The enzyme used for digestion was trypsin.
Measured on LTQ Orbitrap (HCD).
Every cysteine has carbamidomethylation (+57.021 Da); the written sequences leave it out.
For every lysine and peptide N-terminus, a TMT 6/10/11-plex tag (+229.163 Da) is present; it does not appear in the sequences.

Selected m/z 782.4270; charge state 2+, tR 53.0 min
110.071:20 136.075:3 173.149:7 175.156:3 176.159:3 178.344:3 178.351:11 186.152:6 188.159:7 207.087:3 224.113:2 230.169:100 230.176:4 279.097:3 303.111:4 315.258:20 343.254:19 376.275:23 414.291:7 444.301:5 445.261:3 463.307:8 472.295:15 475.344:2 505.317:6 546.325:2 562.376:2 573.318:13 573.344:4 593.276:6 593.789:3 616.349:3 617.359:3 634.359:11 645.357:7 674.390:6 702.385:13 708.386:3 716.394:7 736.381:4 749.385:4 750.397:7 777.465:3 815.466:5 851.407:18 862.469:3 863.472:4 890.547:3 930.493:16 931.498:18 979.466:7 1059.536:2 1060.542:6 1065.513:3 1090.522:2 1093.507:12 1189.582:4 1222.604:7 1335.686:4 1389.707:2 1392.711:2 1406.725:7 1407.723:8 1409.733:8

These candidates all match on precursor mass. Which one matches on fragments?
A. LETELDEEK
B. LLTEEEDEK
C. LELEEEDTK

Best fit: A
The number of matched b and y ions is 12 for A, 6 for B and 4 for C.

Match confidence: high
Fragment assignments:
- y1 +K, 376.275
- y2 +E, 505.317
- y3 +E, 634.359
- y4 +D, 749.385
- y5 +L, 862.469
- b1 +L, 343.254
- b2 +E, 472.295
- b3 +T, 573.344
- b4 +E, 702.385
- b5 +L, 815.466
- b6 +D, 930.493
- b7 +E, 1059.536
- y3-H2O, 616.349
- a1, 315.258
- a2, 444.301
- a4, 674.390
- cleaved tag, 230.169
- b6+i, 931.498
Likely also present: IACAAVDCVK/2 at m/z 782.93, with b2 414.291, y2 475.344, b4 645.357, b5 716.394, y4 750.397, b8 1090.522, b9 1189.582, y9 1222.604